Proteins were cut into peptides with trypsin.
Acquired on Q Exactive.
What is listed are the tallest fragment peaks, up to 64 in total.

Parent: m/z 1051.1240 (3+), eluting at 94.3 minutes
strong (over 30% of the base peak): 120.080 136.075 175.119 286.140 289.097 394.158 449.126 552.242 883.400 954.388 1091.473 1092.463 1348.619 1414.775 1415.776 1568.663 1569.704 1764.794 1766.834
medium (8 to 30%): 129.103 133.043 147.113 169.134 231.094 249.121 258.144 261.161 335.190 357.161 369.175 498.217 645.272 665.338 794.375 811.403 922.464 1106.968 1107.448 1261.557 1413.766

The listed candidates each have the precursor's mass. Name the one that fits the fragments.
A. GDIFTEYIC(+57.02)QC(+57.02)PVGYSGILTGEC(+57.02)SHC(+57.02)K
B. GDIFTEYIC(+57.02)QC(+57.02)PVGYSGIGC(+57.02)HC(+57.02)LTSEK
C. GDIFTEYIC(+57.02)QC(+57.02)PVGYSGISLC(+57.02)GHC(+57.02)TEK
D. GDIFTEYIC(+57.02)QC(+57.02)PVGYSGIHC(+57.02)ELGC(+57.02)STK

D fits best. Ion types: b and y; matched: 8 for A, 9 for B, 8 for C and 13 for D.

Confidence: 0.99
Fragment annotation:
imm(F): 120.08
y1-H2O: 129.10
imm(C(cam)): 133.04
imm(Y): 136.08
y1: 147.11
a3: 258.14
internal IF: 261.16
b3: 286.14
internal C(+57.02)Q: 289.10
y3: 335.19
internal C(+57.02)PV: 357.16
internal TEY: 394.16
internal C(+57.02)QC(+57.02): 449.13
y5: 552.24
y6: 665.34
y7: 794.38
y8: 954.39
y9: 1091.47
y19^2: 1106.97
y11: 1261.56
y12: 1348.62
y14: 1568.66
y16: 1764.79